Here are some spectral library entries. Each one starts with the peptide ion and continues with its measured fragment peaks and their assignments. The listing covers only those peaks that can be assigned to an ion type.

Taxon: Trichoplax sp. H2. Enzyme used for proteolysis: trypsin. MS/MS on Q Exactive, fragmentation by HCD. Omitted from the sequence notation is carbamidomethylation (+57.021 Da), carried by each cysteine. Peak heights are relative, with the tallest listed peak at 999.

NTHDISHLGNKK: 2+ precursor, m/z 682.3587
110.072  999 = immonium H
574.813  903 = y10^2+
129.102  553 = y1-H2O
468.184  442 = b4
1012.553  432 = y9 13C
253.093  423 = int. HD
1011.550  411 = y9
446.270  331 = y4
147.113  169 = y1
896.524  165 = y8
783.446  157 = y7
673.845  152 = p-NH3^2+
188.102  144 = a2
353.156  138 = b3
565.809  123 = y10-H2O^2+
559.355  112 = y5
625.329  111 = y11^2+
335.146  102 = b3-H2O
581.269  99 = b5
1149.620  96 = y10 13C
130.087  92 = y1-NH3
1148.617  83 = y10
Assignment confidence: 99%